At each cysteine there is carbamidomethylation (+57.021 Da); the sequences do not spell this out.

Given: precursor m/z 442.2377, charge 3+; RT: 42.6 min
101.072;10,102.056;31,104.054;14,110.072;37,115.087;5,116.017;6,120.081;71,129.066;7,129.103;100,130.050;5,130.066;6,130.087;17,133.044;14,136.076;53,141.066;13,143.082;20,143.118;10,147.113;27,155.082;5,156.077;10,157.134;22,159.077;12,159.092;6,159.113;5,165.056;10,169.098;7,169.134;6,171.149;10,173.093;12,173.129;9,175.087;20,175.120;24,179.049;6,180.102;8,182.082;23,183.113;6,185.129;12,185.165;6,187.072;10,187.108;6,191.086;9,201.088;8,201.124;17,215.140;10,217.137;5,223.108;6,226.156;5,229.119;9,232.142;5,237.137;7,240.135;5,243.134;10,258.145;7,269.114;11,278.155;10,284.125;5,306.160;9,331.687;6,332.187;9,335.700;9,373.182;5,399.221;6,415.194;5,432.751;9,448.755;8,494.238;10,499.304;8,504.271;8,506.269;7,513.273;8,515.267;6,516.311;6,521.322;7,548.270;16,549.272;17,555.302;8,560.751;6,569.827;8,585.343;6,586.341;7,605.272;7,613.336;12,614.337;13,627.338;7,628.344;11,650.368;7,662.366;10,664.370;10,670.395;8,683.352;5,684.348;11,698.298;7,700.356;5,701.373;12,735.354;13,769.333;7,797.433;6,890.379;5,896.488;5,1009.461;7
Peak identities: 175.120 = y1, 555.302 = y4, 278.155 = y4(2+), 684.348 = y5, 797.433 = y6, 399.221 = y6(2+), 896.488 = y7, 448.755 = y7(2+), 513.273 = y8(2+), 569.827 = y9(2+), 627.338 = y10(2+), 187.072 = b2, 504.271 = y8-H2O(2+), 159.077 = a2, 102.056 = E immonium, 110.072 = H immonium
Shortlist:
1. ADLEVLEHKDR | strong
Calculated mass: 1323.6783 Da
Mass error: +9.8 ppm
Cleavages seen: 8 of 10
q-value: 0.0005
Protein: Propionyl-CoA carboxylase beta chain, mitochondrial (NEMVEDRAFT_v1g188859, A7SED5)
Protein's organism: Nematostella vectensis
Precursor neutral mass: 1323.691 Da

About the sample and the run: The sample was prepared from Nematostella vectensis. Sample conditions: material: whole polyps (3 females pooled); strain: North Carolina population; treatment: control (20 °C, normal conditions). Proteolytic enzyme: trypsin. Spectra were acquired by HCD fragmentation; the instrument was Q Exactive.